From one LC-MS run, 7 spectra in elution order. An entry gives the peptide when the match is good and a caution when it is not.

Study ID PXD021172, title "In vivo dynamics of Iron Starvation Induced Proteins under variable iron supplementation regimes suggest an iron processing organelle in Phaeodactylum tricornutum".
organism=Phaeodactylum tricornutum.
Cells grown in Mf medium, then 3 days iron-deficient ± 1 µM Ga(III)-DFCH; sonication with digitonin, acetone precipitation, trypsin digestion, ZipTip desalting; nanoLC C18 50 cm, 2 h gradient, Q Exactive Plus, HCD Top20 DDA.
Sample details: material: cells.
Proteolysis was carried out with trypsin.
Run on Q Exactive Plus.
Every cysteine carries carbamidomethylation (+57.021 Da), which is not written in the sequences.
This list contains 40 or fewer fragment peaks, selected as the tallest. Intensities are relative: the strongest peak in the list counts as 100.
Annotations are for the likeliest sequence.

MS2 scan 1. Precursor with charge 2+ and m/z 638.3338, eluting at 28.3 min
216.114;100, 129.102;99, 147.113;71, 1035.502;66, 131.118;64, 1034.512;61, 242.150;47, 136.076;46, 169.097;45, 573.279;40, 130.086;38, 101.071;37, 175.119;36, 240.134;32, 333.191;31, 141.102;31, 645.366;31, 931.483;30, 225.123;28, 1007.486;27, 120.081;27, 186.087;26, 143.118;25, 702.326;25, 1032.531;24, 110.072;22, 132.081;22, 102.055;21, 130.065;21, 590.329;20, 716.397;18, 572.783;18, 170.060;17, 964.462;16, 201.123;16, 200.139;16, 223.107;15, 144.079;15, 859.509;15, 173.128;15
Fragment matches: imm Q (101.07); imm E (102.06); y1-H2O (129.10); y1-NH3 (130.09); y1 (147.11); b2-NH3 (225.12); b2 (242.15); y2 (333.19); y9-H2O^2+ (572.78); y9-NH3^2+ (573.28); y4 (590.33); y8 (1034.51)
Peptide call: LQSDLEKEWK
Confidence: 90%
Could also be: -
Modified residues: none | Elemental formula: C57H90N14O19 | Precursor error: +1.9 ppm | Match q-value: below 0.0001

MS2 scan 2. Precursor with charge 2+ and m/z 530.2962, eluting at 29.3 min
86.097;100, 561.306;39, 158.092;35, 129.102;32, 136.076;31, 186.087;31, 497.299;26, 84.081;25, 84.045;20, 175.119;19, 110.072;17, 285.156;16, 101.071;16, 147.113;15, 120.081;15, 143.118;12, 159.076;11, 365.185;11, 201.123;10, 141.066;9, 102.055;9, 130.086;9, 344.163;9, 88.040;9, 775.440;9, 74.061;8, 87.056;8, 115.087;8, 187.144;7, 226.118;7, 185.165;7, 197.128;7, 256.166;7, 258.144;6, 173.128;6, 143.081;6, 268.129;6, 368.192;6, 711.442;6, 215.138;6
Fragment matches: imm T (74.06); imm K-NH3 (84.08); imm L/I (86.10); a1 (87.06); y1-H2O (129.10); y1-NH3 (130.09); y1 (147.11); a2 (158.09); b2 (186.09); internal-TI-CO (187.14); internal-PV (197.13); y2-NH3 (201.12); internal-TI (215.14); b3-NH3 (268.13); b3 (285.16); internal-PVM[Oxidation] (344.16); y3 (365.19); b4-H2O (368.19); y5 (561.31); y7-CH4SO (711.44); y7 (775.44)
Peptide call: NAVTIPVM[Oxidation]AK
Confidence: 99%
Could also be: -
Modified residues: oxidation on M8 | Elemental formula: C46H82N12O14S | Precursor error: -1.5 ppm | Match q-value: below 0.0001

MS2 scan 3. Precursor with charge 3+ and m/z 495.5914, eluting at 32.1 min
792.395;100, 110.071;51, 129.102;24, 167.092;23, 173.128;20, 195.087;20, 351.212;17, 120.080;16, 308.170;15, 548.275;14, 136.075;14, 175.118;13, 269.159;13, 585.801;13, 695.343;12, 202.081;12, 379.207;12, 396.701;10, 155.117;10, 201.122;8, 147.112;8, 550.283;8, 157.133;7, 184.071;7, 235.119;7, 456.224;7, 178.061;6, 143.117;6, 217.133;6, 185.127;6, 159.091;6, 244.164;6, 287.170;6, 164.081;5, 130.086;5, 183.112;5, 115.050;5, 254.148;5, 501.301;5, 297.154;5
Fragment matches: imm H (110.07); b2 (115.05); imm F (120.08); internal-LA-CO (157.13); internal-GH-CO (167.09); internal-SL-CO (173.13); y1 (175.12); internal-SL-H2O (183.11); b3-H2O (184.07); internal-LA (185.13); internal-GH (195.09); internal-SL (201.12); b3 (202.08); internal-HP (235.12); b4-H2O (297.15); internal-LGH (308.17); internal-ALGH (379.21); y8^2+ (396.70); y9-H2O^2+ (456.22); y6 (548.28); y11^2+ (550.28); y12^2+ (585.80); y7 (695.34); y8 (792.40)
Peptide call: GGSLALGHPFGATGSR
Confidence: 99%
Could also be: -
Modified residues: none | Elemental formula: C64H101N21O20 | Precursor error: -0.5 ppm | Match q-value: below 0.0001

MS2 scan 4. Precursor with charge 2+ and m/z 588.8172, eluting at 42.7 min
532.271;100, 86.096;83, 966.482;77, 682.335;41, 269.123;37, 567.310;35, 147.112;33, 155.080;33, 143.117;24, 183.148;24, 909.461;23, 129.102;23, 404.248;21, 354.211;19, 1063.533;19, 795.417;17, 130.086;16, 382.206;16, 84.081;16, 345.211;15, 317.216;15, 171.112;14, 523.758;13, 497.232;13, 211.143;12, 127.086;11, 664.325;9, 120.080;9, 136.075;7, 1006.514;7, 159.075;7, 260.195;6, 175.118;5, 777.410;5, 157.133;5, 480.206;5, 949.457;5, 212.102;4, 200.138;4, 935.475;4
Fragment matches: imm K-NH3 (84.08); imm L/I (86.10); internal-PG-CO (127.09); y1-H2O (129.10); y1-NH3 (130.09); imm Y (136.08); internal-GL-CO (143.12); y1 (147.11); internal-PG (155.08); internal-GL (171.11); a2 (183.15); b2 (211.14); y2 (260.20); internal-PGN (269.12); y3 (317.22); a4 (354.21); b4 (382.21); y4 (404.25); internal-PGNID (497.23); y10-NH3^2+ (523.76); y10^2+ (532.27); y5 (567.31); y6-H2O (664.33); y6 (682.34); y7-H2O (777.41); y7 (795.42); y8 (909.46); y9-NH3 (949.46); y9 (966.48); y10 (1063.53)
Peptide call: LPGNIDYSGLK
Confidence: 99%
Could also be: -
Modified residues: none | Elemental formula: C53H85N13O17 | Precursor error: +1.0 ppm | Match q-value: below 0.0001

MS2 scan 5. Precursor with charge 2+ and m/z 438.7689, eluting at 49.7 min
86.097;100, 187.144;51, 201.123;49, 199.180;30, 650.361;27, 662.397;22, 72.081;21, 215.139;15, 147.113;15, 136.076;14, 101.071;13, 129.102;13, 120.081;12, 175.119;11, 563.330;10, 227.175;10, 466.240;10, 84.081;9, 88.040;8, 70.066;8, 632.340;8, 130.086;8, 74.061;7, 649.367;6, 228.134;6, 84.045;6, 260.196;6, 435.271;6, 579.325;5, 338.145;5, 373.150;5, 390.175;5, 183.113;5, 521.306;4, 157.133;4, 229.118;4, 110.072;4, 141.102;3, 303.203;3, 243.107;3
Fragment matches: imm L/I (86.10); imm F (120.08); y1 (175.12); a2 (199.18); b2 (227.18); y4 (466.24); y5 (579.33); y6 (650.36)
Peptide call: LIAISFGR
Confidence: 80%
Could also be: none of these 20%

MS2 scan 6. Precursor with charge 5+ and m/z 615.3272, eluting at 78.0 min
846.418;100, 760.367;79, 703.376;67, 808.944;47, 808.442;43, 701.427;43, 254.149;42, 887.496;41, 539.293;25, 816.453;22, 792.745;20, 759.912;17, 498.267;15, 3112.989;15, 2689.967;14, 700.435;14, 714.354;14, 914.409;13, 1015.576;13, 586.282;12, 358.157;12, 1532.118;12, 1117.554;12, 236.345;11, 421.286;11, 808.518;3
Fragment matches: internal-PVG (254.15); b3 (358.16); internal-PPVGF (498.27); y15^3+ (539.29); y6 (701.43); y13^2+ (703.38); y14^2+ (759.91); y15^2+ (808.44); y15^2+ isotope (808.94); y7 (816.45); y8 (887.50); y9 (1015.58)
Peptide call: EDLVGAIPPVGFFDPLGFADKADSPTLKR
Confidence: 90%
Could also be: -
Modified residues: none | Elemental formula: C142H218N34O42 | Precursor error: +0.9 ppm | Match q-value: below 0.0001

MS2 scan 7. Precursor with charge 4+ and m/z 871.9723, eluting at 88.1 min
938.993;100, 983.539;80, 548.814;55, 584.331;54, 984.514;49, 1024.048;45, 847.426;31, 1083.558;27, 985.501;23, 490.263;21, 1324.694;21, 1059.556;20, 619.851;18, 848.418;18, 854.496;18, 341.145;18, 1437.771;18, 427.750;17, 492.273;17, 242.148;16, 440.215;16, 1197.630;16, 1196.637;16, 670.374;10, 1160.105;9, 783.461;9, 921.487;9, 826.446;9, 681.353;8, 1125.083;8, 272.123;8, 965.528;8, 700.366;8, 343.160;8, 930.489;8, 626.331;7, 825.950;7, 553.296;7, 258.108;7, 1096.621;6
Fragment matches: internal-LQ (242.15); internal-EAG (258.11); internal-AAE (272.12); internal-PEN (341.15); internal-ENV (343.16); internal-PENV (440.22); y4 (490.26); internal-PENVL (553.30); y17^3+ (626.33); b7 (670.37); internal-PENVLQ (681.35); b8 (783.46); y15^2+ (825.95); y15^2+ isotope (826.45); y8 (847.43); b9 (854.50); y17-NH3^2+ (930.49); y17^2+ (938.99); b10-H2O (965.53); b10 (983.54); y19^2+ (1024.05); y20^2+ (1059.56); y10 (1083.56); b11 (1096.62); y11 (1196.64); y11 isotope (1197.63); y12 (1324.69); y13 (1437.77)
Peptide call: TPSASLLLAELAAEAGLPENVLQIVHGGKDTVDR
Confidence: 85%
Could also be: none of these 15%
Modified residues: none | Elemental formula: C152H254N42O51 | Precursor error: +0.8 ppm | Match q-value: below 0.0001